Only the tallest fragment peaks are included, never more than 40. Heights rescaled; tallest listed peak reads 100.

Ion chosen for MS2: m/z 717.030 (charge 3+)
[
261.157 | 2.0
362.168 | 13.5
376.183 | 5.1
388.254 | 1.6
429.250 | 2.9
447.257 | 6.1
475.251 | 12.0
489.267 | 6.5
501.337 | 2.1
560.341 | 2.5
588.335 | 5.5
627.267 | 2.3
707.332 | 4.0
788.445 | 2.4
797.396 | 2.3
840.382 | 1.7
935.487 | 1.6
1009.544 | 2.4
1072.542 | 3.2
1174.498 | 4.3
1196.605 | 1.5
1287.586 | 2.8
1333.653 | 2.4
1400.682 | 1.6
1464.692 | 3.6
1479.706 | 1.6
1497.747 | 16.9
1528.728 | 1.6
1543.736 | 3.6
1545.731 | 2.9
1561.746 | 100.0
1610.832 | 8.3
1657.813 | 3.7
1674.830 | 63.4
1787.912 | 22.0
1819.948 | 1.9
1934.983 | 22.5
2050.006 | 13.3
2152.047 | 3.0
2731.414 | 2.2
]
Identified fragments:
m/z 388.254: y3+
m/z 501.337: y4+
m/z 788.445: y7+
m/z 935.487: y8+
m/z 1072.542: y9+
m/z 1333.653: y11+
m/z 1464.692: y12+
m/z 1561.746: y13+
m/z 1674.830: y14+
m/z 1787.912: y15+
m/z 1934.983: y16+
m/z 2050.006: y17+
m/z 362.168: b3+
m/z 475.251: b4+
m/z 588.335: b5+
m/z 1497.747: y13-CH4SO+
m/z 1543.736: y13-H2O+
m/z 1610.832: y14-CH4SO+
m/z 1657.813: y14-NH3+
m/z 447.257: a4+
m/z 560.341: a5+
m/z 261.157: internal FI
m/z 376.183: internal DFI
m/z 489.267: internal DFIL
m/z 627.267: internal PMNFH
Peptide candidates:
#1 VDFILPMNFHM[Oxidation]TGELLQK, 99%
Mods: oxidation on M11; Cleavages seen: 12 of 17; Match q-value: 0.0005; Taxon: Mus musculus; Peptide ends: one end was not made by the enzyme

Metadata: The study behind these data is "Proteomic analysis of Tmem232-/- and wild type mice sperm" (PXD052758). The analysed material came from Mus musculus. The sample: material: sperm from caudal epididymis; time: 8 weeks old; multiplexed genotypes: Tmem232 knockout and wild type. Cleaved with trypsin. MS/MS acquired on timsTOF Pro. Fragment m/z values are singly charged equivalents where a charge could be assigned, and as recorded otherwise.